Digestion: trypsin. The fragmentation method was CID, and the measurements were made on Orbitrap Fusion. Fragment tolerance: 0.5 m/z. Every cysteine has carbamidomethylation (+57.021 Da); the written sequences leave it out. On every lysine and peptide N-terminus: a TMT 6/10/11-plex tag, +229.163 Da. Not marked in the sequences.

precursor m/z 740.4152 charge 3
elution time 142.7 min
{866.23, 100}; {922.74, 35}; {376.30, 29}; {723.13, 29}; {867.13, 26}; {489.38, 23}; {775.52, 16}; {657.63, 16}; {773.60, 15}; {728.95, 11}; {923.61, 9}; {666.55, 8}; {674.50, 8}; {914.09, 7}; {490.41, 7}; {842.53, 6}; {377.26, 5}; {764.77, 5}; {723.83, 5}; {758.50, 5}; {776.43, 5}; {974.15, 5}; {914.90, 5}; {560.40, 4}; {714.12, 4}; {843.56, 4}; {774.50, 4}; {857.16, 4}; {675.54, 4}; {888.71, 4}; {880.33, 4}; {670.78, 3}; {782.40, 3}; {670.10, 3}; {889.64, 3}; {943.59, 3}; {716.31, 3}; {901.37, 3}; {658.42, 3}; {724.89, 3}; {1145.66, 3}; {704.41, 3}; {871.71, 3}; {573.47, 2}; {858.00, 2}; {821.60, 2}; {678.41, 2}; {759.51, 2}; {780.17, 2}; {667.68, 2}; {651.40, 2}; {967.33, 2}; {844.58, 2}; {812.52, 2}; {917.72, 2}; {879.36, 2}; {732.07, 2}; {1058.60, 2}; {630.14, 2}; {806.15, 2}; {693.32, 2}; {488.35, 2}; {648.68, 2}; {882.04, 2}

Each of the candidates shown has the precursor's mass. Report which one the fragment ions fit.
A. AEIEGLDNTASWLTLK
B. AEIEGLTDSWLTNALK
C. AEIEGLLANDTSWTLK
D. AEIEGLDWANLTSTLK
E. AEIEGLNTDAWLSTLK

B, sequence AEIEGLTDSWLTNALK. In terms of matched b and y ions, the counts are 7 for A, 12 for B, 6 for C, 5 for D and 6 for E.

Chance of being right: 0.99
Marked peaks: y1+ (376.30), y1+ isotope (377.26), y2+ (489.38), y2+ isotope (490.41), y3+ (560.40), b10-H2O++ (657.63), b10++ (666.55), y4+ (674.50), y4+ isotope (675.54), b11++ (723.13), y5-NH3+ (758.50), y5-NH3+ isotope (759.51), b12++ (773.60), y5+ (775.52), y5+ isotope (776.43), b6+ (842.53), b6+ isotope (843.56), b14++ (866.23), y6+ (888.71), b15++ (922.74), b7+ (943.59), b8+ (1058.60), b9+ (1145.66)